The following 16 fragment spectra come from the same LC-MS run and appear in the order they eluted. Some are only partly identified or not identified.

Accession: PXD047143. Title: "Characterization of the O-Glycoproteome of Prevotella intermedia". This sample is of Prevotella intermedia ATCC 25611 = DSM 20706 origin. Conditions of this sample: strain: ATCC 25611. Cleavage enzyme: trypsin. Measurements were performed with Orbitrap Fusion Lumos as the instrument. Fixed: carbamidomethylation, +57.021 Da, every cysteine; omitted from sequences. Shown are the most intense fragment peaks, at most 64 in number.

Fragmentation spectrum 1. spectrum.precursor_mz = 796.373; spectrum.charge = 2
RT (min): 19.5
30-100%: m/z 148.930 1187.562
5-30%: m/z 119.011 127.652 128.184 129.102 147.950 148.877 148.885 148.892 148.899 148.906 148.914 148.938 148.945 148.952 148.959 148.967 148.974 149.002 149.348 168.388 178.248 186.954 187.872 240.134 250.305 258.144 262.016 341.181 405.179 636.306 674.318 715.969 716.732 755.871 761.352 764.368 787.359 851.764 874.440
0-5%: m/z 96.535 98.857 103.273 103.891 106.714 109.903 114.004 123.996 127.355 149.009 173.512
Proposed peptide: EKM(+15.99)PSELSGGEQQR
Confidence: 90%
Next best: none in contention
Chemical formula: C63H106N20O26S | Theoretical neutral mass: 1590.7308 Da | Matched intensity: 42% | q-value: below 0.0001 | Residues the ladder does not order: E1-K2, P4-E6, G9-R14
Annotation: y11 1187.562, b2-H2O 240.134, b3-CH4SO 341.181, y7 761.352, b3 405.179, y6 674.318, y8 874.440, prec-H2O++ 787.359, prec-CH4SO++ 764.368, b2 258.144

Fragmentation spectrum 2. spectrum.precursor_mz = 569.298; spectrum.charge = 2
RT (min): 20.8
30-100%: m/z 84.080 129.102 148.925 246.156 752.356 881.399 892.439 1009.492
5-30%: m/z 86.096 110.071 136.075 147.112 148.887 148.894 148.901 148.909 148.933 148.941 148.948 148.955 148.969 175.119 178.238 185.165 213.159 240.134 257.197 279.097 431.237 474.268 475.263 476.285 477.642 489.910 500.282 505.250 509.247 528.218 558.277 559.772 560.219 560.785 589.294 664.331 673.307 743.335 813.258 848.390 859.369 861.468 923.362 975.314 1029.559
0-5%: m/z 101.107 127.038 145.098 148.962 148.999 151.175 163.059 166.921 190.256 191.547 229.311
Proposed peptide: KKEYDLDAR
Confidence: 99%
Next best: none in contention
Chemical formula: C49H80N14O17 | Theoretical neutral mass: 1136.5826 Da | Matched intensity: 49% | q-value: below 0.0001 | Residues the ladder does not order: L6-D7
Annotation: y2 246.156, y7 881.399, b7 892.439, imm. K-NH3 84.080, y8 1009.492, y6 752.356, prec-NH3++ 560.785, y8++ 505.250, imm. Y 136.075, b2 257.197, y1 175.119, y4 474.268, internal YD 279.097, imm. L/I 86.096, b5 664.331, y5 589.294, a1 101.107

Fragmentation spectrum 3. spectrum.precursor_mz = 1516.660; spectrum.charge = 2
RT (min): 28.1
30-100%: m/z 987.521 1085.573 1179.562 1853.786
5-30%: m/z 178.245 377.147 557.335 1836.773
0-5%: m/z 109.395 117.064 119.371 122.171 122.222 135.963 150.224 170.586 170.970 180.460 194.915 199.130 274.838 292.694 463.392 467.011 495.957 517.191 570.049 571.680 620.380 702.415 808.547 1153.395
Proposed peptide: (-17.03)-QRTM(+15.99)TSTENHRSYFDWGCNM(+15.99)QVIR
Confidence: 60%
Next best: other (confidence 40%)
Annotation: b15 1853.786, y9 1179.562, b15-NH3 1836.773

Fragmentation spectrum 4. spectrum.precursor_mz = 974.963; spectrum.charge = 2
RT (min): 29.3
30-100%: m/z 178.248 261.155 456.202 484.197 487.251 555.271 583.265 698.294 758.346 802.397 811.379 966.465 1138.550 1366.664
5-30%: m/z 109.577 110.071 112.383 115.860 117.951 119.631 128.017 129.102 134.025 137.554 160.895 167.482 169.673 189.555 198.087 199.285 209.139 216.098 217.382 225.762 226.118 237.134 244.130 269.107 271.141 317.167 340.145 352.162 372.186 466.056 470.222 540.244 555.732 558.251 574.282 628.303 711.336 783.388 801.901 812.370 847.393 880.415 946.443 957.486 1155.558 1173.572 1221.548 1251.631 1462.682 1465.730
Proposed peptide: GSAMHVDLYKAW(+15.99)SPENK
Confidence: 99%
Next best: none in contention
Chemical formula: C86H129N23O27S | Theoretical neutral mass: 1947.9149 Da | Matched intensity: 71% | Residues the ladder does not order: G1-A3, Y9-K10, P14-E15, N16-K17
Annotation: y4 487.251, b5 484.197, a5 456.202, b6 583.265, y6-H2O 758.346, y11 1366.664, b7 698.294, b8 811.379, y2 261.155, a6 555.271, y13++ 13C 802.397, y9 1138.550, imm. H 110.071, y12 1465.730, b11-H2O 1155.558, y5 574.282, y13++ 801.901, y7 847.393, y1-H2O 129.102, b3 216.098, y8-H2O 957.486, internal HV-CO 209.139, y10 1251.631, b13 1462.682, b3-H2O 198.087, b11 1173.572, y2-NH3 244.130, internal AMH 340.145, internal MH 269.107, internal HV 237.134, y3-H2O 372.186, y4-NH3 470.222, internal HVD 352.162

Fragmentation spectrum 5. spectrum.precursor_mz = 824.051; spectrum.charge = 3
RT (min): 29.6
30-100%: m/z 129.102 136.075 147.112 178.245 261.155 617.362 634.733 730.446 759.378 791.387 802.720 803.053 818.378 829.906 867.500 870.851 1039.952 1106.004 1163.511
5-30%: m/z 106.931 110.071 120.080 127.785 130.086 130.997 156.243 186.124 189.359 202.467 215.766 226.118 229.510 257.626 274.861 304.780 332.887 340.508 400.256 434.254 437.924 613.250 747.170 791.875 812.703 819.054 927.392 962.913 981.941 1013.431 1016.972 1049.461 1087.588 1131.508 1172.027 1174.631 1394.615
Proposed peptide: M(+15.99)GYDRDVNGGSGASGYHIATALNK
Confidence: 90%
Next best: none in contention
Chemical formula: C103H160N32O37S | Theoretical neutral mass: 2469.1343 Da | Matched intensity: 50% | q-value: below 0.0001 | Residues the ladder does not order: M1-G12, G15-Y16, A21-L22
Annotation: y1-H2O 129.102, prec-CH4SO+++ 13C 803.053, imm. Y 136.075, b17++ 870.851, y2 261.155, y6 617.362, y8 867.500, prec-CH4SO+++ 802.720, y1 147.112, y7 730.446, prec-NH3+++ 818.378, b21-H2O++ 1039.952, imm. H 110.071, y8++ 434.254, b19++ 962.913, b20++ 1013.431, b12++ 613.250, y11 1174.631, y10 1087.588, b18++ 927.392, y1-NH3 130.086

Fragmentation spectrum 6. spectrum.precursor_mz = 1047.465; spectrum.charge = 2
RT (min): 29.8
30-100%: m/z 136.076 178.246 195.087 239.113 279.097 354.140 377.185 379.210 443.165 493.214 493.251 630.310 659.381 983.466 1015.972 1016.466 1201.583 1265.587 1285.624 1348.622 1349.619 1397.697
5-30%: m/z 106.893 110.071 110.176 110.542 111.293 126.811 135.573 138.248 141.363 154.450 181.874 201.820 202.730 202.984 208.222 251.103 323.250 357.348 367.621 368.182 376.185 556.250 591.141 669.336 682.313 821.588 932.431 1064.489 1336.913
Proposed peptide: THDTNLM(+15.99)GGM(+15.99)QFVHNFGR
Confidence: 90%
Next best: none in contention
Chemical formula: C88H132N28O28S2 | Theoretical neutral mass: 2092.9207 Da | Matched intensity: 30% | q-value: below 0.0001 | Residues the ladder does not order: T1-H2, T4-L6, G8-V13, F16-R18
Annotation: b2 239.113, y5 630.310, y4 493.251, y11-CH4SO 1201.583, y11 1265.587, b3 354.140, y3 379.210, y12-CH4SO 13C 1349.619, y12-CH4SO 1348.622, b6 682.313, imm. H 110.071

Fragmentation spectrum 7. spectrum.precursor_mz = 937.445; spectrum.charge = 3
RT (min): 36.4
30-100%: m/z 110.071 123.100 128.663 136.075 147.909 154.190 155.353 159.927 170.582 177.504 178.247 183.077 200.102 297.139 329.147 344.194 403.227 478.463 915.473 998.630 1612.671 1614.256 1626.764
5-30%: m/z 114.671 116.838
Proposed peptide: AQEYYNTMLHQGGPAPHPM(+15.99)PGWLAK
Confidence: 60%
Next best: other (confidence 40%)
Annotation: b3 329.147, imm. Y 136.075, y8 915.473, b2 200.102, b2-NH3 183.077, imm. H 110.071

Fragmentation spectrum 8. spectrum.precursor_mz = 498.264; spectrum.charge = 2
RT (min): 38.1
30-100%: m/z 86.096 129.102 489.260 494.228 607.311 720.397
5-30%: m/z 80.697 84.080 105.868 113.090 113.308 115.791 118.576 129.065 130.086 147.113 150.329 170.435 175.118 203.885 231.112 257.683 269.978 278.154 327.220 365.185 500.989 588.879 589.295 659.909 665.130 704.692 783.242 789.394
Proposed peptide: QFILESMK
Confidence: 99%
Next best: none in contention
Chemical formula: C45H74N10O13S | Theoretical neutral mass: 994.5158 Da | Matched intensity: 60% | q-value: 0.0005 | Residues the ladder does not order: Q1-F2
Annotation: imm. L/I 86.096, y5 607.311, prec-H2O++ 489.260, y4 494.228, y6 720.397, y1-H2O 129.102, y3 365.185, y1 147.113, y2 278.154, imm. K-NH3 84.080, y1-NH3 130.086, y5-H2O 589.295

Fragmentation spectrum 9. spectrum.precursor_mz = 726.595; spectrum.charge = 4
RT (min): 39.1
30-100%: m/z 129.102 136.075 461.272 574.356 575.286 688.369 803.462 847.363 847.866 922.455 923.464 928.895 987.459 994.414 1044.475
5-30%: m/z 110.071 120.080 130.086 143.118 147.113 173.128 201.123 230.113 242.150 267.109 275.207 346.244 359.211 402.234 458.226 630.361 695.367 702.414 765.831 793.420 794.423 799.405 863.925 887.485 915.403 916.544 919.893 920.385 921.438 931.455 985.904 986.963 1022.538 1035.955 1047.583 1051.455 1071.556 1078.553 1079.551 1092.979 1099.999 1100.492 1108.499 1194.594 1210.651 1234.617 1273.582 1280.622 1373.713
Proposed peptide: KVMSELQDMDESHYYMITQLDAKK
Confidence: 99%
Next best: none in contention
Chemical formula: C125H199N31O42S3 | Theoretical neutral mass: 2902.3551 Da | Matched intensity: 72% | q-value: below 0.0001 | Residues the ladder does not order: K1-M3, S4-E5, S12-H13
Annotation: y7 803.462, y1-H2O 129.102, b15++ 928.895, y17++ 1044.475, b5 575.286, y5 574.356, b16++ 994.414, b14++ 13C 847.866, b6 688.369, y4 461.272, imm. Y 136.075, b14++ 847.363, y1 147.113, y6 702.414, b8 931.455, b13++ 765.831, y18-NH3++ 13C 1100.492, y3 346.244, b16-NH3++ 985.904, y15++ 921.438, b15-NH3++ 920.385, y11 1373.713, y8 916.544, y10 1210.651, y9 1047.583, y18-NH3++ 1099.999, y7++ 402.234, internal LQ 242.150, y18++ 1108.499, internal TQ 230.113, y1-NH3 130.086, imm. H 110.071, y2 275.207, b15-H2O++ 919.893, b3 359.211, y17-NH3++ 1035.955, internal SELQ 458.226, y16++ 986.963, y14++ 863.925, y13++ 799.405

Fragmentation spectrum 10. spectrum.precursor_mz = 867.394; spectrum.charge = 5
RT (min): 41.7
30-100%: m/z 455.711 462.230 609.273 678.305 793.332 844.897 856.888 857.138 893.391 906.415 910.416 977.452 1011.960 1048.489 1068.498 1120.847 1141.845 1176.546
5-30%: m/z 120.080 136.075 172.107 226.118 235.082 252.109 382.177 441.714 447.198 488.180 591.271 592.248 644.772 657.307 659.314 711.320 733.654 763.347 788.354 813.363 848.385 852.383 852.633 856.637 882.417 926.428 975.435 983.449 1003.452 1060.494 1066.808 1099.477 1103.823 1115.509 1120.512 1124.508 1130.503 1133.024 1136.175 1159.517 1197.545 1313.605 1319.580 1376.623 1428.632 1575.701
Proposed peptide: NHKNDPGFPQM(+15.99)DGKLDEEELGNYLFDHQAALDSEGTER
Confidence: 99%
Next best: none in contention
Chemical formula: C184H274N52O68S | Theoretical neutral mass: 4331.9302 Da | Matched intensity: 76% | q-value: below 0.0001 | Residues the ladder does not order: N1-H2, K3-D5, P6-G7, P9-Q10, M11-L15, D16-E17, G35-R38
Annotation: b8 910.416, y18++ 1011.960, y6 678.305, y10 1048.489, b5 609.273, b8++ 455.711, y7 793.332, y9 977.452, y8 906.415, y19++ 1068.498, y11 1176.546, y30+++ 1141.845, y4 462.230, b8-NH3 893.391, y15++ 844.897, y16++ 926.428, b2 252.109, y14++ 788.354, y17++ 983.449, y12++ 657.307, y18-NH3++ 1003.452, b19++ 1099.477, y12 1313.605, y20++ 1133.024, imm. Y 136.075, internal PQ 226.118, a8 882.417, y5 591.271, imm. F 120.080, b7 763.347, b8-NH3++ 447.198, y14 1575.701, y13 1428.632, y20-NH3++ 1124.508, y11-NH3 1159.517, y28+++ 1066.808, b5-NH3 592.248, b7++ 382.177, y23++ 1319.580, internal PQM(+15.99)D 488.180, b2-NH3 235.082, y21++ 1197.545

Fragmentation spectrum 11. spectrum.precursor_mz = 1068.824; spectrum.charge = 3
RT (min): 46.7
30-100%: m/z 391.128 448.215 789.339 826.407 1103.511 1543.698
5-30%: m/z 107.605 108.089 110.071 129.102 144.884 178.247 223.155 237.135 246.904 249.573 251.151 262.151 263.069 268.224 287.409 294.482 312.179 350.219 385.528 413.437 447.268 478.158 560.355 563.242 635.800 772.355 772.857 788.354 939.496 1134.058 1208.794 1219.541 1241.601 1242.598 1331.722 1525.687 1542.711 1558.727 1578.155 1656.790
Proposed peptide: M(+15.99)DQSM(+15.99)VTDYPLVHIPEVDWKPENGESR
Confidence: 90%
Next best: none in contention
Chemical formula: C138H210N36O48S2 | Theoretical neutral mass: 3203.4540 Da | Matched intensity: 32% | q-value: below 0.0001 | Residues the ladder does not order: M1-D2, M5-I14, P15-K20, P21-N23, G24-E25, S26-R27
Annotation: y4 448.215, b3 391.128, y2 262.151, y7 788.354, imm. H 110.071, internal PLVH 447.268, internal PLVHI 560.355, b2 263.069, y13 1542.711, y13-NH3 1525.687, internal LVH 350.219, b4 478.158

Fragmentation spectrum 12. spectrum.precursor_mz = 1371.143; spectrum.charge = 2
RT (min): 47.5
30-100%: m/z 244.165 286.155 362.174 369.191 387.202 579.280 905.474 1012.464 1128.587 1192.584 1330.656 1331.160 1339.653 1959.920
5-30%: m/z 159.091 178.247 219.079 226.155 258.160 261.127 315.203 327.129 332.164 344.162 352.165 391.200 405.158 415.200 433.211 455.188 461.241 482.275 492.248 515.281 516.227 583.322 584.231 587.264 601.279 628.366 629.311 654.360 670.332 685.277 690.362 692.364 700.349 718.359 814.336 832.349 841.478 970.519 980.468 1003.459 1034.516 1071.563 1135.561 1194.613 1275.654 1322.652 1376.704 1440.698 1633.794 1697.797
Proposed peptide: WVTIM(+15.99)APGGDQETFGTEGGVLSTM(+15.99)PK
Confidence: 99%
Next best: none in contention
Chemical formula: C119H185N29O41S2 | Theoretical neutral mass: 2740.2724 Da | Matched intensity: 79% | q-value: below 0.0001 | Residues the ladder does not order: W1-V2, I4-A6, P7-D10, Q11-E12, G18-V20, P25-K26
Annotation: y2 244.165, b3 387.202, y12 1192.584, y20++ 1012.464, b3-H2O 369.191, internal TIM(+15.99) 362.174, y5 579.280, b2 286.155, y9 905.474, y20-CH4SO 1959.920, y12-CH4SO 1128.587, y13 1339.653, y6 692.364, y14 1440.698, internal PGGDQE 584.231, a2 258.160, y13-CH4SO 1275.654, y20-CH4SO++ 980.468, y14-CH4SO 1376.704, y9-CH4SO 841.478, internal PGGD 327.129, b4-H2O 482.275, y6-CH4SO 628.366, imm. W 159.091, b6-H2O 700.349, b6-CH4SO 654.360, y3 391.200, y20-H2O++ 1003.459, b6 718.359, internal TIM(+15.99)A 433.211, y5-CH4SO 515.281, y16 1697.797, y13++ 670.332, internal M(+15.99)A 219.079, y10 1034.516, y4 492.248, y11 1135.561, internal IM(+15.99)A 332.164, a6 690.362, internal IM(+15.99) 261.127, internal TIM(+15.99)-H2O 344.162, internal PGGDQ 455.188, y10-CH4SO 970.519, b5-H2O 629.311, internal VTIM(+15.99) 461.241, y11-CH4SO 1071.563, b5-CH4SO 583.322, y2-H2O 226.155, y16-CH4SO 1633.794

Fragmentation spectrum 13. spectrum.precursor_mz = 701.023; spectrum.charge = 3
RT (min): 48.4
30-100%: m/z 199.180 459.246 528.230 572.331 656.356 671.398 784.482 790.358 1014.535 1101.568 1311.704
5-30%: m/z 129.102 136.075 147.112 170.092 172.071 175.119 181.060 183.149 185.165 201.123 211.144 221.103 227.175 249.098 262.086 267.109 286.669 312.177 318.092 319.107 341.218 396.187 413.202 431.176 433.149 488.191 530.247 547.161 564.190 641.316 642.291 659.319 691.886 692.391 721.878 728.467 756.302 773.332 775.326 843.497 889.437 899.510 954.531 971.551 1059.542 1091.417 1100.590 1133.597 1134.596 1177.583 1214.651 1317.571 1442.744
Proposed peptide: LLNM(+15.99)GNMPLSDDLVIFHR
Confidence: 99%
Next best: none in contention
Chemical formula: C92H149N25O27S2 | Theoretical neutral mass: 2100.0496 Da | Matched intensity: 76% | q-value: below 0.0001 | Residues the ladder does not order: M4-N6
Annotation: y4 572.331, y9 1101.568, y5 671.398, y11 1311.704, y3 459.246, y11++ 656.356, a2 199.180, y6 784.482, b7 790.358, y8 1014.535, internal PLSDD 528.230, y2 312.177, b2 227.175, y1 175.119, b7-NH3 773.332, y7 899.510, internal PL-CO 183.149, b6 659.319, y10 1214.651, b3 341.218, internal NM(+15.99)GN 433.149, internal NM(+15.99) 262.086, internal SDD 318.092, internal LS 201.123, internal PLSD 413.202, y12++ 721.878, internal PL 211.144, b12 1317.571, internal NM(+15.99)G 319.107, y4++ 286.669, internal LSDD 431.176, internal GN 172.071, b6-NH3 642.291, y12 1442.744, internal PLSDDL 641.316

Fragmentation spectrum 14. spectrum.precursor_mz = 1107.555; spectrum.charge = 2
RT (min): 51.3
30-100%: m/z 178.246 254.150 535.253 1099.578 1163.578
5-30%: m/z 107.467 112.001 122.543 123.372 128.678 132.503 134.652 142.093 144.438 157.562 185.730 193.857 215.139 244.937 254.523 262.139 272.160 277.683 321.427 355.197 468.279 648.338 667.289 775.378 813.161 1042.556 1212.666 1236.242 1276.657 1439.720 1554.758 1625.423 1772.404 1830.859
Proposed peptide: ASIITSSDYIGPIM(+15.99)TLCLDK
Confidence: 90%
Next best: none in contention
Chemical formula: C96H160N22O33S2 | Theoretical neutral mass: 2213.0960 Da | Matched intensity: 59% | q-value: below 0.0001 | Residues the ladder does not order: A1-I3, I4-S7, G11-T15, C17-L18, D19-K20
Annotation: y10 1163.578, y10-CH4SO 1099.578, b3-H2O 254.150, y4 535.253, y11 1276.657, internal IT 215.139, y5 648.338, y11-CH4SO 1212.666, y12 1439.720, y2 262.139, y13 1554.758, b3 272.160, b5-H2O 468.279, b8 775.378, y9-CH4SO 1042.556

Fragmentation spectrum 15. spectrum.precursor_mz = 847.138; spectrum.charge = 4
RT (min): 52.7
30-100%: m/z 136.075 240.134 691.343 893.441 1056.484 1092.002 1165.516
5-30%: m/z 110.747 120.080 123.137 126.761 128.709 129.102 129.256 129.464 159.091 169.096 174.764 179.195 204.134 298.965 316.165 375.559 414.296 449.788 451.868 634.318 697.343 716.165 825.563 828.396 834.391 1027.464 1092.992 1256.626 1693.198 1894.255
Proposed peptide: APAFTEYLYM(+15.99)AGDANSWSHSDILHGPAFDGK picked at isotope +1
Confidence: 90%
Next best: none in contention
Chemical formula: C153H214N38O48S | Theoretical neutral mass: 3383.5193 Da | Matched intensity: 51% | Residues the ladder does not order: A1-P2, F4-L8, Y9-G12, D13-S18, S20-L23, P26-D29, G30-K31
Annotation: imm. Y 136.075, y7 691.343, b8 893.441, b3 240.134, b2 169.096, y19++ 1027.464, y13++ 697.343, y12 1256.626, y2 204.134, y1-H2O 129.102, internal PAF 316.165, y6 634.318, imm. F 120.080, y8 828.396, imm. W 159.091

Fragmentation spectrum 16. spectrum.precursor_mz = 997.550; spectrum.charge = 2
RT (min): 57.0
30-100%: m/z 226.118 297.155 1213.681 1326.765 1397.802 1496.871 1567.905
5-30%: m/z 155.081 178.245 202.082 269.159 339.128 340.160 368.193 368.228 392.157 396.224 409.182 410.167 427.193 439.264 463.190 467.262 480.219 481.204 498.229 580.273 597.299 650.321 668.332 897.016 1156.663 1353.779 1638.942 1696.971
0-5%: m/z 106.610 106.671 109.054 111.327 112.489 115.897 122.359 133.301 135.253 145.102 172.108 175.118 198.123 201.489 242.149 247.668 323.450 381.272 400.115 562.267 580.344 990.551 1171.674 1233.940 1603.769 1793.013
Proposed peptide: (+42.01)-MKRAIVIGASSGIGHEVAR
Confidence: 60%
Next best: other (confidence 40%)
Annotation: b12 1213.681, b13 1326.765, b11 1156.663, internal IGA 242.149, y1 175.118